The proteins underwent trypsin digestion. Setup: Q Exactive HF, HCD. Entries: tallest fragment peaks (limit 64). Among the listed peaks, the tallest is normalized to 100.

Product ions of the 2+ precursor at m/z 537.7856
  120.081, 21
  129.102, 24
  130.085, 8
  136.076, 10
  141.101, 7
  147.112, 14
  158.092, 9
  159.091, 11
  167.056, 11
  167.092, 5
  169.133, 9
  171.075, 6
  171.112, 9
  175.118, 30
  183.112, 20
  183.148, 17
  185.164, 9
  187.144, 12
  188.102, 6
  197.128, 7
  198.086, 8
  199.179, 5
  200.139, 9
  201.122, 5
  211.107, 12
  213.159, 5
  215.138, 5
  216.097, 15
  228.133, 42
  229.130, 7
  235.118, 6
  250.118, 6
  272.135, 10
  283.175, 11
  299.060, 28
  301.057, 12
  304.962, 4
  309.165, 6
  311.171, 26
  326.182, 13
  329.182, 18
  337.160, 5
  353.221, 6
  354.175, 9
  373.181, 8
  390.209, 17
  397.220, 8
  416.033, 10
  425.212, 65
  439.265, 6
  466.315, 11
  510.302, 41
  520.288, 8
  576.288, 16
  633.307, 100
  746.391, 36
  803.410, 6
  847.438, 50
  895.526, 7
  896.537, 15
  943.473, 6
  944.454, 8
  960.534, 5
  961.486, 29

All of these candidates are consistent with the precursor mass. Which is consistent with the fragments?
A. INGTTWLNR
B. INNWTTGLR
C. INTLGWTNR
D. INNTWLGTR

The answer is C, INTLGWTNR. Count of matched b and y ions: 4 for A, 4 for B, 9 for C and 4 for D.

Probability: 0.99
Identified fragments: y1-NH3 158.09 | imm W 159.09 | int. LG 171.11 | y1 175.12 | int. TL-CO 187.14 | int. NT-CO 188.10 | int. TL-H2O 197.13 | int. NT-H2O 198.09 | a2 200.14 | b2-NH3 211.11 | int. TL 215.14 | int. NT 216.10 | b2 228.13 | y2-NH3 272.14 | b3-H2O 311.17 | b3 329.18 | y3-NH3 373.18 | y3 390.21 | y4 576.29 | y5 633.31 | y6 746.39 | y7 847.44 | y8-H2O 943.47 | y8-NH3 944.45 | y8 961.49